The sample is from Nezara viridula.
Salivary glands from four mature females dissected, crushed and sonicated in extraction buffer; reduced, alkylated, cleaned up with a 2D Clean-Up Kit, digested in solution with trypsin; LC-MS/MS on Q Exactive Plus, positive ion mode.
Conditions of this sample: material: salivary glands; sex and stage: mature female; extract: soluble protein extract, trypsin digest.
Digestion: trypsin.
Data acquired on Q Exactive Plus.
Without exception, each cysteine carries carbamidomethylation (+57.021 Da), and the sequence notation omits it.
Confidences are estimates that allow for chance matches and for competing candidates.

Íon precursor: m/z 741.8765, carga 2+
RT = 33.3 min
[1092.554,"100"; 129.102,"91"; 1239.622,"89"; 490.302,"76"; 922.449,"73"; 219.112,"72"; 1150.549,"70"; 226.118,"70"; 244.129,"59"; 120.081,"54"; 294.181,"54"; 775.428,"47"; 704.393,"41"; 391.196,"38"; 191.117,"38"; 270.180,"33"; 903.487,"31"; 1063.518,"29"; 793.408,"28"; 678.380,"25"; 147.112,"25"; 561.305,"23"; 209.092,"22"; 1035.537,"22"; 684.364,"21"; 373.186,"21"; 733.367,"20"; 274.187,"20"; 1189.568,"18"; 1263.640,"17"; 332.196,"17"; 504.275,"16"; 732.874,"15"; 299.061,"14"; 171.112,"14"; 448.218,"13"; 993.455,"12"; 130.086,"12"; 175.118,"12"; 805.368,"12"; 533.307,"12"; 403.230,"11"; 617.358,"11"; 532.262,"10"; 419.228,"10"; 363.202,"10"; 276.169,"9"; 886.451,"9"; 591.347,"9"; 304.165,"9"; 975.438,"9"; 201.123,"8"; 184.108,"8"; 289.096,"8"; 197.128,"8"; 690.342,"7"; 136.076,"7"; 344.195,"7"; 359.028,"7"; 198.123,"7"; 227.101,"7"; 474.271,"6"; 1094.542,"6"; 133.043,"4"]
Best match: DKFGIEDSTPVFK (prob. 99%)
Modifications: none; Elemental formula: C68H103N15O22; Monoisotopic mass: 1481.7402 Da; Backbone bonds with an ion: 11 of 12; Protein's organism: Nezara viridula; Neutral mass: 1481.738 Da
Ion assignments:
120.081,imm. F
129.102,y1-H2O
130.086,y1-NH3
147.112,y1
171.112,int. GI
197.128,int. PV
226.118,b2-H2O
227.101,b2-NH3
244.129,b2
276.169,y2-H2O
294.181,y2
344.195,int. PVF
363.202,a3
373.186,b3-H2O
391.196,b3
448.218,b4
490.302,y4
533.307,a5
561.305,b5
591.347,y5
678.380,y6
684.364,y12²⁺
690.342,b6
732.874,parent-H2O²⁺
733.367,parent-NH3²⁺
793.408,y7
805.368,b7
922.449,y8
975.438,b9-H2O
993.455,b9
1035.537,y9
1092.554,y10
1189.568,b11
1239.622,y11